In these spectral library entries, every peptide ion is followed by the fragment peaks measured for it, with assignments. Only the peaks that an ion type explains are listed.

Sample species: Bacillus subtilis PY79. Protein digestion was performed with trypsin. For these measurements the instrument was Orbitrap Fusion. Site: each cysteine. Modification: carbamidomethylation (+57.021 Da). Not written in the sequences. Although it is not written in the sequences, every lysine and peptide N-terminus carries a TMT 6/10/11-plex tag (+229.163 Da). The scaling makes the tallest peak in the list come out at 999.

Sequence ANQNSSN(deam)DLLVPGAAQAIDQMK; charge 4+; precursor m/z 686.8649
BEGIN PEAKS
productMz:226.1193; intensity:339; annotation:PGA internal
productMz:230.1709; intensity:627; annotation:intact tag
productMz:297.1567; intensity:265; annotation:PGAA internal
productMz:376.2770; intensity:999; annotation:y1
productMz:415.2518; intensity:125; annotation:b2
productMz:425.2157; intensity:164; annotation:PGAAQ internal
productMz:496.2531; intensity:241; annotation:PGAAQA internal
productMz:507.3179; intensity:390; annotation:y2
productMz:543.3113; intensity:254; annotation:b3
productMz:618.3510; intensity:188; annotation:y3-NH3
productMz:635.3774; intensity:341; annotation:y3
productMz:657.3546; intensity:320; annotation:b4
productMz:733.3758; intensity:216; annotation:y4-NH3
productMz:744.3874; intensity:314; annotation:b5
productMz:750.4042; intensity:646; annotation:y4
productMz:831.4185; intensity:138; annotation:b6
productMz:863.4888; intensity:350; annotation:y5
productMz:934.5269; intensity:360; annotation:y6
productMz:946.4498; intensity:106; annotation:b7
productMz:1043.4620; intensity:132; annotation:b8-H2O
productMz:1044.4487; intensity:135; annotation:b8-NH3
productMz:1061.4733; intensity:888; annotation:b8
productMz:1157.5360; intensity:130; annotation:b9-NH3
productMz:1174.5575; intensity:432; annotation:b9
productMz:1287.6414; intensity:220; annotation:b10
productMz:1358.7247; intensity:320; annotation:y11
productMz:1977.0278; intensity:334; annotation:b18-H2O
END PEAKS
Assignment confidence: near certain, 99%

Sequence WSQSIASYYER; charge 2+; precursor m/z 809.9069
BEGIN PEAKS
productMz:136.0757; intensity:349; annotation:imm. Y
productMz:159.0917; intensity:32; annotation:imm. W
productMz:175.1190; intensity:310; annotation:y1
productMz:230.1704; intensity:999; annotation:intact tag
productMz:285.1195; intensity:61; annotation:SQS-H2O internal
productMz:287.1356; intensity:52; annotation:y2-NH3
productMz:303.1304; intensity:62; annotation:SQS internal
productMz:304.1620; intensity:32; annotation:y2
productMz:388.2553; intensity:115; annotation:a1
productMz:416.2504; intensity:142; annotation:b1
productMz:450.1991; intensity:80; annotation:y3-NH3
productMz:467.2270; intensity:43; annotation:y3
productMz:503.2828; intensity:74; annotation:b2
productMz:603.3473; intensity:43; annotation:a3
productMz:630.2894; intensity:51; annotation:y4
productMz:631.3421; intensity:152; annotation:b3
productMz:690.3784; intensity:76; annotation:a4
productMz:700.3630; intensity:80; annotation:b4-H2O
productMz:717.3215; intensity:46; annotation:y5
productMz:718.3743; intensity:353; annotation:b4
productMz:788.3603; intensity:77; annotation:y6
productMz:803.4635; intensity:82; annotation:a5
productMz:813.4495; intensity:39; annotation:b5-H2O
productMz:831.4581; intensity:156; annotation:b5
productMz:901.4430; intensity:39; annotation:y7
productMz:902.4955; intensity:169; annotation:b6
productMz:961.5356; intensity:39; annotation:a7
productMz:971.5171; intensity:138; annotation:b7-H2O
productMz:988.4775; intensity:62; annotation:y8
productMz:989.5255; intensity:143; annotation:b7
productMz:1116.5367; intensity:53; annotation:y9
productMz:1124.5920; intensity:51; annotation:a8
productMz:1152.5929; intensity:29; annotation:b8
productMz:1185.5587; intensity:30; annotation:y10-H2O
productMz:1203.5675; intensity:276; annotation:y10
END PEAKS
Assignment confidence: near certain, 99%